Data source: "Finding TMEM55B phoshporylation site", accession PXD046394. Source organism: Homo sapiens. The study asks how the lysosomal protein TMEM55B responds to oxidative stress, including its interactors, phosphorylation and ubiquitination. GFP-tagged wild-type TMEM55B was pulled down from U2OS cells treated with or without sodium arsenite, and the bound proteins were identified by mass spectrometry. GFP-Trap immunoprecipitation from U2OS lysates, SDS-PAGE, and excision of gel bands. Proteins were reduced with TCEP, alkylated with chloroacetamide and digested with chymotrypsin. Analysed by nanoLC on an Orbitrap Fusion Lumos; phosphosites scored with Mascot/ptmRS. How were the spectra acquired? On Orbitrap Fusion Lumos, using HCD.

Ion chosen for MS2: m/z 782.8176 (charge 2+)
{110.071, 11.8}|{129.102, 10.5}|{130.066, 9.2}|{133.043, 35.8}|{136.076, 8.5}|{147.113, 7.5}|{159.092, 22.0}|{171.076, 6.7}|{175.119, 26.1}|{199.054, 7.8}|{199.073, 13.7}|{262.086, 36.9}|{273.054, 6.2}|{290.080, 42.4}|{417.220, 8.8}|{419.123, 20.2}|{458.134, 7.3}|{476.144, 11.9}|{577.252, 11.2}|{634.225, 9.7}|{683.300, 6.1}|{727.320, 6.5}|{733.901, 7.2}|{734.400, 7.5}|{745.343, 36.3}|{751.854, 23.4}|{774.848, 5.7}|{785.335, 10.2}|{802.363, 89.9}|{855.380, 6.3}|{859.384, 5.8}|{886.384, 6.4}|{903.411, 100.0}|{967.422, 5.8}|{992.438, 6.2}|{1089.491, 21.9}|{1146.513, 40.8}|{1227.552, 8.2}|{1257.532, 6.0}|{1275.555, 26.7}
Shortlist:
* C[+57.0215]EEGWTGPAC[+57.0215]NQR: 99%
Theoretical neutral mass: 1563.6195 Da
Matched intensity: 75%
Cleavages seen: 9 of 12
Explained peaks:
  133.043 a(1)
  159.092 W immonium
  175.119 y(1)
  262.086 a(2)
  290.080 b(2)
  417.220 y(3)
  419.123 b(3)
  458.134 b(4)-H2O
  476.144 b(4)
  577.252 y(4)
  745.343 y(6)
  785.335 y(7)-NH3
  802.363 y(7)
  886.384 y(8)-NH3
  903.411 y(8)
  1089.491 y(9)
  1146.513 y(10)
  1275.555 y(11)